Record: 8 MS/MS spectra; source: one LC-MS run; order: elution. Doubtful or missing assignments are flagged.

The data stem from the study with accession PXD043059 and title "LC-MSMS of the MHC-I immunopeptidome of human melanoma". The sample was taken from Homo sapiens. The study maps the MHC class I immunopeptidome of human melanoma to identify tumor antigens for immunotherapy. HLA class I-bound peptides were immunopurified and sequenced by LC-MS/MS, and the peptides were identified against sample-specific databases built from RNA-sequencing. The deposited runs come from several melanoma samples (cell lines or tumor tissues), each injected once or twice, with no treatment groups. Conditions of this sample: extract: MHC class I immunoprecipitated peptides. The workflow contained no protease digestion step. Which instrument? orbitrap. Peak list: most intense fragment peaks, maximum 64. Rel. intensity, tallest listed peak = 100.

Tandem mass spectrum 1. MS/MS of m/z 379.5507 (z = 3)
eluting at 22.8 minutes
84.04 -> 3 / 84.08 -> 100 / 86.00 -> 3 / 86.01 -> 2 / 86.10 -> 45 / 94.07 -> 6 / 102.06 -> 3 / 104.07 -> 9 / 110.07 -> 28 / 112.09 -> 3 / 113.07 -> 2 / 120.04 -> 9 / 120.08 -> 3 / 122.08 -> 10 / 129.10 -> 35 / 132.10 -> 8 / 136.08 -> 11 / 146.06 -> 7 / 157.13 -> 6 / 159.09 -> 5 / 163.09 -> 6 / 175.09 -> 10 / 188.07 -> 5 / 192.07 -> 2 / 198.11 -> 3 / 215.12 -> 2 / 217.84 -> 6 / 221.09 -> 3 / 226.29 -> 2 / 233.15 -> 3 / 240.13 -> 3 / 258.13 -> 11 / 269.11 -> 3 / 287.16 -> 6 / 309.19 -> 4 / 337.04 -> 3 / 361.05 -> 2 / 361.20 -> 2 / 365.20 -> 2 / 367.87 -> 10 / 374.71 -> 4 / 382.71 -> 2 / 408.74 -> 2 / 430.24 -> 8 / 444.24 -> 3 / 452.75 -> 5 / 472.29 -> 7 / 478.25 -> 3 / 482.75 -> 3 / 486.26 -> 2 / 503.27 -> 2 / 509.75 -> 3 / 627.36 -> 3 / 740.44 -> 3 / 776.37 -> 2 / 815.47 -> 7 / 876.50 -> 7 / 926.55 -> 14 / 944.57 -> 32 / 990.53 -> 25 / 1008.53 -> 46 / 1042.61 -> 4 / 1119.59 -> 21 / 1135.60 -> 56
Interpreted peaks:
- y1 +L, 132.10
- y2 +T, 233.15
- y5 +RTH, 627.36
- y6 +I, 740.44
- y8 +MH, 1008.53
- b7²⁺, 452.75
- b8²⁺ +T, 503.27
- y7-H2O²⁺, 430.24
- y8-H2O, 990.53
- b7-NH3²⁺, 444.24
- Imm-K-NH3, 84.08
- Imm-L/I, 86.10
- Imm-H, 110.07
- Imm-R-NH3, 112.09
ID: KMHIRTHTL - 85%
PTMs: none
Matched intensity: 44%
Neutral mass: 1135.630 Da

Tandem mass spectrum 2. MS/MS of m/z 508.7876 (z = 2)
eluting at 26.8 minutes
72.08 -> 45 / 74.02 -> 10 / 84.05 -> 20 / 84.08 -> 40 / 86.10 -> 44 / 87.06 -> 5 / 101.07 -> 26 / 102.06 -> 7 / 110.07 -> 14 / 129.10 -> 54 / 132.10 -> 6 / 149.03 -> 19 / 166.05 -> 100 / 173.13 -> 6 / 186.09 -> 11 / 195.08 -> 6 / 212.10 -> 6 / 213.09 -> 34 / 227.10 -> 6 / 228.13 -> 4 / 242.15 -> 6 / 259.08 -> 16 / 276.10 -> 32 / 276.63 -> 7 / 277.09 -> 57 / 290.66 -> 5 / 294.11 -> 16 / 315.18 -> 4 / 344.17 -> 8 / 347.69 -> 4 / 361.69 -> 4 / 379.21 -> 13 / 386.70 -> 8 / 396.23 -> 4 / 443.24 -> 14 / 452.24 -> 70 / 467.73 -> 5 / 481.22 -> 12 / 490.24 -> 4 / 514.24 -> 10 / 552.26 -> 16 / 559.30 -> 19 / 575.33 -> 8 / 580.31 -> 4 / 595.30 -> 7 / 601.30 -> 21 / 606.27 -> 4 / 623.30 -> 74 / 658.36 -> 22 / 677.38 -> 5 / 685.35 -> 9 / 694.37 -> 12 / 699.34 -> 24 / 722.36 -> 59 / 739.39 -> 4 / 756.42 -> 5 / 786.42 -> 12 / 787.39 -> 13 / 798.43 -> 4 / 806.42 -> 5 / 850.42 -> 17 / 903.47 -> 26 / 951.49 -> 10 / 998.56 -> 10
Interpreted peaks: nothing assigned
ID: no reliable match
Neutral mass: 1015.561 Da

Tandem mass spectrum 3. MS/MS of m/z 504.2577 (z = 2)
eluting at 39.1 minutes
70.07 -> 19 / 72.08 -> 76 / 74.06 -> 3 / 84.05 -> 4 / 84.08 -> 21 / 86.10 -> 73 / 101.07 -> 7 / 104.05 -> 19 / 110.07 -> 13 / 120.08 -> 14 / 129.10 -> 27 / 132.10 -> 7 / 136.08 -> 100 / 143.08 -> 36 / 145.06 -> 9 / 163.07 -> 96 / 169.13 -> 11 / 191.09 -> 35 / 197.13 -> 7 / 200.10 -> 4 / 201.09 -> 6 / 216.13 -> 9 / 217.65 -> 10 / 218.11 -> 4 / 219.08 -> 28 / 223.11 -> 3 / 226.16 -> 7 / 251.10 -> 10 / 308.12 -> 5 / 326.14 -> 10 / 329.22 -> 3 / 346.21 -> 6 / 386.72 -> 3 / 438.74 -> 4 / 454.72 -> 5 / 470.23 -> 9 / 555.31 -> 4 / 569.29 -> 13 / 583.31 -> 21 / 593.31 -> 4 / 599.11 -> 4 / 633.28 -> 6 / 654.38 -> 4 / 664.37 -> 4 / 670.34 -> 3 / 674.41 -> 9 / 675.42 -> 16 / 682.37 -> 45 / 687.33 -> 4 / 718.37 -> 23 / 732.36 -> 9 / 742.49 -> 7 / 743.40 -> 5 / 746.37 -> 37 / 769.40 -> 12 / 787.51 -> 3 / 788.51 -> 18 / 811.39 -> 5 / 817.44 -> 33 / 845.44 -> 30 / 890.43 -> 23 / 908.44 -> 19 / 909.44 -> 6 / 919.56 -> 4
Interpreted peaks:
- y2 +SG, 163.07
- y3 +Y, 326.14
- y7, 811.39
- y8 +P, 908.44
- y8²⁺, 454.72
- b2 +VP, 197.13
- b5 +KED, 569.29
- b6 +I, 682.37
- b7 +Y, 845.44
- y2-H2O, 145.06
- y3-H2O, 308.12
- y8-H2O, 890.43
- b6-H2O, 664.37
- a2, 169.13
- a6, 654.38
- a7, 817.44
- int(YS-CO), 223.11
- int(PK), 226.16
- int(YS), 251.10
- int(PKED), 470.23
- int(PKEDI), 583.31
- int(PKEDIY), 746.37
- Imm-P, 70.07
- Imm-V, 72.08
- Imm-E-H2O, 84.05
- Imm-K-NH3, 84.08
- Imm-L/I, 86.10
- Imm-Y, 136.08
ID: VPKEDIYSG - 90%
PTMs: none
Matched intensity: 65%
Species: Homo sapiens
Neutral mass: 1006.501 Da

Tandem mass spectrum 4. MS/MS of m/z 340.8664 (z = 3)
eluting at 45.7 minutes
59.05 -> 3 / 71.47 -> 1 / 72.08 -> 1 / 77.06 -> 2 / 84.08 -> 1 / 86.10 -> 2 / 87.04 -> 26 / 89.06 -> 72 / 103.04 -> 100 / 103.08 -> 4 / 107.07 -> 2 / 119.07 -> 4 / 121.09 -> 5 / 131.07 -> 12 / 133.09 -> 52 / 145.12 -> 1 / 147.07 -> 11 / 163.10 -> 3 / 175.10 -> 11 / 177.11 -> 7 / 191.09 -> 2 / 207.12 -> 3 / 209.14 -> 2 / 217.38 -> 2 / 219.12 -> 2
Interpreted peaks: nothing assigned
ID: none found
Neutral mass: 1019.577 Da

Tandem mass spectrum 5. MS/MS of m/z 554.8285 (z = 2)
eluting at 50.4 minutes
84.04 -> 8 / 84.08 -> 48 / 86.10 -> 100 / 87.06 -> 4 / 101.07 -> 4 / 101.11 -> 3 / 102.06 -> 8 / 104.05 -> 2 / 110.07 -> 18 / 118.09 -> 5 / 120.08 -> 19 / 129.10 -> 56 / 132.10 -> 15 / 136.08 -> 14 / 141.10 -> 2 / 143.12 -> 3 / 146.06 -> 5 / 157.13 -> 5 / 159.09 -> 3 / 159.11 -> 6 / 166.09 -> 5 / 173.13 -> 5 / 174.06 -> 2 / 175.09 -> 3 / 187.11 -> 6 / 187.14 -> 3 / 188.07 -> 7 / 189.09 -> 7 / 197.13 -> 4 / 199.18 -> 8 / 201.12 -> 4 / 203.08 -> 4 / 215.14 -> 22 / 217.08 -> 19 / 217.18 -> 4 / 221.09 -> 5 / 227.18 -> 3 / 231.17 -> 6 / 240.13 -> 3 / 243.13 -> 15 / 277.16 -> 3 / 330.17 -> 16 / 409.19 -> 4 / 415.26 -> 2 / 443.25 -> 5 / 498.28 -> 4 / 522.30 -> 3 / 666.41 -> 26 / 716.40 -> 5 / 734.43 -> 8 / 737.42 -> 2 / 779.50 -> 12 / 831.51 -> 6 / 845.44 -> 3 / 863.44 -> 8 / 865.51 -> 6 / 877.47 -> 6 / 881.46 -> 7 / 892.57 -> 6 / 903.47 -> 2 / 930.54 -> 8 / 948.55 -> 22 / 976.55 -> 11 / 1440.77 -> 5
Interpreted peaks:
- y1 +L, 132.10
- y4²⁺ +HQR, 277.16
- y5 +L, 666.41
- y6 +I, 779.50
- y7 +L, 892.57
- b2 +SE, 217.08
- b3 +L, 330.17
- b4 +I, 443.25
- a2, 189.09
- a4, 415.26
- Imm-E-H2O, 84.04
- Imm-L/I, 86.10
- Imm-Q, 101.07
- Imm-E, 102.06
- Imm-H, 110.07
ID: SELILHQRL - 40% or SELIIHQRI - 35% or SELLLKKMF - 5%
Neutral mass: 1107.642 Da

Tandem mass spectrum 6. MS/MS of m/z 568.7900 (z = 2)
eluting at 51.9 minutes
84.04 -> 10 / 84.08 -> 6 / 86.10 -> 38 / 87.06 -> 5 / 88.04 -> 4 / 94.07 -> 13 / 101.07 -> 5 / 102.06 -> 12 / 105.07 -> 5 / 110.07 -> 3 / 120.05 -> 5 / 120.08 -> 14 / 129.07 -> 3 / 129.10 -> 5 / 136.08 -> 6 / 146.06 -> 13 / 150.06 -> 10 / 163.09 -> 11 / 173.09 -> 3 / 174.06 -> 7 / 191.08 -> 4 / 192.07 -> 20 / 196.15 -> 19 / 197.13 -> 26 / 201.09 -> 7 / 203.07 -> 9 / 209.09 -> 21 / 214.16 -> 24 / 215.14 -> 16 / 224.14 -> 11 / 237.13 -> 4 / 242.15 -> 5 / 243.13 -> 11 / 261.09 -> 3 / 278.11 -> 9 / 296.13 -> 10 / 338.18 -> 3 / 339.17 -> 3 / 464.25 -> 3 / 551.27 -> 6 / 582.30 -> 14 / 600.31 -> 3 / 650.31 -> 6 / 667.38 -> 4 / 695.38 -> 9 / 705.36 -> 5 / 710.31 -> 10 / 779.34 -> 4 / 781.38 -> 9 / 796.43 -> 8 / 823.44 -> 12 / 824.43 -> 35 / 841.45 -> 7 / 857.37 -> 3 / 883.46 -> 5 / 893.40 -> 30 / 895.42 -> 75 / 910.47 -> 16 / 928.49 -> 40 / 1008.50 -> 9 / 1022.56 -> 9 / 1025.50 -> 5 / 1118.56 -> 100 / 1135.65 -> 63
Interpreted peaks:
- y2 +NY, 296.13
- y6, 781.38
- y7 +N, 895.42
- y8 +I, 1008.50
- b2 +QI, 242.15
- b7, 841.45
- y2-H2O, 278.11
- b2-H2O, 224.14
- b3-H2O, 338.18
- b3-NH3, 339.17
- b5-NH3, 582.30
- b6-NH3, 695.38
- b7-H2O, 823.44
- b7-NH3, 824.43
- a1, 101.07
- a2, 214.16
- Imm-E-H2O, 84.04
- Imm-L/I, 86.10
- Imm-N, 87.06
- Imm-E, 102.06
- Imm-Y, 136.08
ID: QINRSLENY - 90%
PTMs: none
Matched intensity: 36%
Species: Homo sapiens
Neutral mass: 1135.565 Da

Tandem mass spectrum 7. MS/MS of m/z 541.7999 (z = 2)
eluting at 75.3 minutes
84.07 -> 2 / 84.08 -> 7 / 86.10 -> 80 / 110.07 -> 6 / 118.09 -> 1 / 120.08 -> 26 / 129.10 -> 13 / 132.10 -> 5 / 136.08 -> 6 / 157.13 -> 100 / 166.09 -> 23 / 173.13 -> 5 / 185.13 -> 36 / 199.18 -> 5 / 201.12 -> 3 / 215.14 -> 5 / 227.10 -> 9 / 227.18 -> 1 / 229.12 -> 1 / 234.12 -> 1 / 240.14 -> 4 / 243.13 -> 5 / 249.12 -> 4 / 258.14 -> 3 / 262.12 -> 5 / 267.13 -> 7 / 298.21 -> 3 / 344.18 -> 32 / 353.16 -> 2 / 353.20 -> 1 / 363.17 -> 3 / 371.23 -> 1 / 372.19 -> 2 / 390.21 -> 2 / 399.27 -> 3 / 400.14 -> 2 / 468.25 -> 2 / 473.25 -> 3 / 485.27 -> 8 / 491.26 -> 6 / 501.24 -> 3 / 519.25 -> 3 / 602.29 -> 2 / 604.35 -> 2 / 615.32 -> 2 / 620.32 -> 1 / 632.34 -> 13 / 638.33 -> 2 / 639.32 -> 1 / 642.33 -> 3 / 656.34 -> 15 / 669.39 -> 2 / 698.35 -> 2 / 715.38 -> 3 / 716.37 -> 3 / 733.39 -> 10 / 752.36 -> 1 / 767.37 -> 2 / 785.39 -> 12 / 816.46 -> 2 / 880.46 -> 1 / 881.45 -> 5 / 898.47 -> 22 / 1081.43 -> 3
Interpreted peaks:
- y1 +F, 166.09
- y2 +T, 267.13
- y5 +KNF, 656.34
- y6 +E, 785.39
- y7 +L, 898.47
- b2 +AI, 185.13
- b3 +L, 298.21
- b6 +EKN, 669.39
- b7 +F, 816.46
- y2-H2O, 249.12
- y5-H2O, 638.33
- y6-H2O, 767.37
- y7-H2O, 880.46
- y7-NH3, 881.45
- a2, 157.13
- int(IL-CO), 199.18
- int(LE-CO), 215.14
- int(IL), 227.18
- int(NF-CO), 234.12
- int(EK-H2O), 240.14
- int(LE), 243.13
- int(EK), 258.14
- int(NF), 262.12
- int(NFT), 363.17
- int(LEK), 371.23
- int(EKN), 372.19
- int(KNF), 390.21
- int(KNFT), 491.26
- Imm-K-NH3, 84.08
- Imm-L/I, 86.10
- Imm-F, 120.08
ID: AILEKNFTF - 95%
PTMs: none
Matched intensity: 72%
Species: Homo sapiens
Neutral mass: 1081.585 Da

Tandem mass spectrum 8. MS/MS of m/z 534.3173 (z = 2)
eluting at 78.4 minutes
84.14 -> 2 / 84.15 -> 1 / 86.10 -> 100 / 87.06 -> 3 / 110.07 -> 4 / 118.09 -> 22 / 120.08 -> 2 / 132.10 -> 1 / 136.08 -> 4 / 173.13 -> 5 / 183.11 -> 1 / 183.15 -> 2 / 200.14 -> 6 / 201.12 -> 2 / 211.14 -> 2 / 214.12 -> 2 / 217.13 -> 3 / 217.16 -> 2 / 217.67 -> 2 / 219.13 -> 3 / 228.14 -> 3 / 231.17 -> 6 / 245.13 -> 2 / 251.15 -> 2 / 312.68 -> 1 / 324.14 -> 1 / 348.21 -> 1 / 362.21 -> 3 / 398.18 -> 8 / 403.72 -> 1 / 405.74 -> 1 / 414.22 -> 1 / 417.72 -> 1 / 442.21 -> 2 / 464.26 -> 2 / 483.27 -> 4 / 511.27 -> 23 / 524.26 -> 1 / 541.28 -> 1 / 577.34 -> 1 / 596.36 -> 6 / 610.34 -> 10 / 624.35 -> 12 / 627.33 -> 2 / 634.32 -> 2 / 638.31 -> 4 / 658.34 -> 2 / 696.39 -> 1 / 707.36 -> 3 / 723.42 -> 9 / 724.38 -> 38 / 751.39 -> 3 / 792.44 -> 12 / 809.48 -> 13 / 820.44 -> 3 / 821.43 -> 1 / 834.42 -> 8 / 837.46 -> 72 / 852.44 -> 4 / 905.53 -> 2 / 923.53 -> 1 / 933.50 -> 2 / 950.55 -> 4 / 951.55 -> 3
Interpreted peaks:
- y1 +V, 118.09
- y2 +I, 231.17
- b2 +IP, 211.14
- b4 +YH, 511.27
- b5 +I, 624.35
- b5²⁺, 312.68
- b6 +V, 723.42
- b7 +N, 837.46
- b8 +I, 950.55
- b7-NH3, 820.44
- a2, 183.15
- a4, 483.27
- a5, 596.36
- int(NI-CO), 200.14
- int(VN), 214.12
- int(NI), 228.14
- int(HI), 251.15
- int(PYH), 398.18
- int(YHI), 414.22
- int(HIVN), 464.26
- int(PYHIV), 610.34
- int(PYHIVN), 724.38
- Imm-L/I, 86.10
- Imm-N, 87.06
- Imm-H, 110.07
- Imm-Y, 136.08
ID: IPYHIVNIV - 90%
PTMs: none
Matched intensity: 77%
Species: Homo sapiens
Neutral mass: 1066.620 Da